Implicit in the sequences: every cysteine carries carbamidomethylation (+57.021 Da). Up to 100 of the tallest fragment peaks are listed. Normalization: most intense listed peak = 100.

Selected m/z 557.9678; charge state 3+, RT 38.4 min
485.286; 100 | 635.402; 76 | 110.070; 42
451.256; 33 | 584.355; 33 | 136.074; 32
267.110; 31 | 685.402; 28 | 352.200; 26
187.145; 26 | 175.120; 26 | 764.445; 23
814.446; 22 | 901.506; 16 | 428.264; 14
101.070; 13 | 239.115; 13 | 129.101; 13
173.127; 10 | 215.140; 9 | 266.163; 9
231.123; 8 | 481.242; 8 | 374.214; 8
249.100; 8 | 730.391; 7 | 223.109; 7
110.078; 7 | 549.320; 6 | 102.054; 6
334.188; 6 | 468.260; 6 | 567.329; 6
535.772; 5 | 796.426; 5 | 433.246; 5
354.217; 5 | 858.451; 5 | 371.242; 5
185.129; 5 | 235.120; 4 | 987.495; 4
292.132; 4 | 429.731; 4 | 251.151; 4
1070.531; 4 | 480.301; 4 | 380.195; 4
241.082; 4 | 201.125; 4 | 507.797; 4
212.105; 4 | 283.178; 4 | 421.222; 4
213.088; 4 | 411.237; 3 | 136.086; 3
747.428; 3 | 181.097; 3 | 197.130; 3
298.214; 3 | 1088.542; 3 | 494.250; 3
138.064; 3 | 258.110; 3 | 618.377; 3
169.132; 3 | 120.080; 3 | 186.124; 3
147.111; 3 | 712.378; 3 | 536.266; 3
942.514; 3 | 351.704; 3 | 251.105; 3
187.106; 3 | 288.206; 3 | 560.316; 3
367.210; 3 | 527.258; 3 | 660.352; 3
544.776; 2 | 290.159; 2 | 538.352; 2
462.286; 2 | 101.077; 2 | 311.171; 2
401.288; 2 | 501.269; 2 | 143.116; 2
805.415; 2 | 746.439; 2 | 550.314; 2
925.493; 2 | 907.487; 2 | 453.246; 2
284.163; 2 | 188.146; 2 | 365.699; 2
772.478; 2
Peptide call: KHTLSYQETVGGPVR (99%)
Modifications: none; Chemical formula: C73H118N22O23; Monoisotopic mass: 1670.8740 Da; Mass error: +4.5 ppm; Explained intensity: 50%; Cleavages seen: 11 of 14; From protein: Succinate dehydrogenase [ubiquinone] flavoprotein subunit, mitochondrial (SDH12, Q5A1E8); Organism: Candida albicans; Neutral mass: 1670.882 Da; Order not fixed by the main ion series: K1-H2, L4-S5, P13-V14
Peak identities: y5 at 485.286, immonium H at 110.070, y6 at 584.355, immonium Y at 136.074, y7 at 685.402, y1 at 175.120, y8 at 814.446, y4 at 428.264, immonium Q at 101.070, int HT at 239.115, b2 at 266.163, b6 at 730.391, int SY-CO at 223.109, b5-H2O at 549.320, y5-NH3 at 468.260, b5 at 567.329, b9-H2O^2 at 535.772, y3-NH3 at 354.217, b7 at 858.451, y3 at 371.242, b8 at 987.495, int YQ at 292.132, b7^2 at 429.731, b9-H2O at 1070.531, int LS at 201.125, int GGP at 212.105, y4-NH3 at 411.237, int PV at 197.130, b9 at 1088.542, b8^2 at 494.250, int QE at 258.110, y3^2 at 186.124, b6-H2O at 712.378, b9-NH3^2 at 536.266, y9 at 942.514, int SY at 251.105, b3 at 367.210, b9^2 at 544.776, b4-H2O at 462.286, int VGGP at 311.171, b6^2 at 365.699
Likely interfering peptide: TLHEPHILR, 2+, precursor 558.32. Ions: b2 at 215.140, y2 at 288.206, b3 at 352.200, y3 at 401.288, b4 at 481.242, y4 at 538.352, y5 at 635.402, y6 at 764.445, y7 at 901.506

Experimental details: The sample was obtained from Candida albicans. Experimental condition: material: isolated mitochondria; extract: FASP trypsin digest. Proteolysis: trypsin. Acquisition details: instrument LTQ Orbitrap Elite, fragmentation HCD.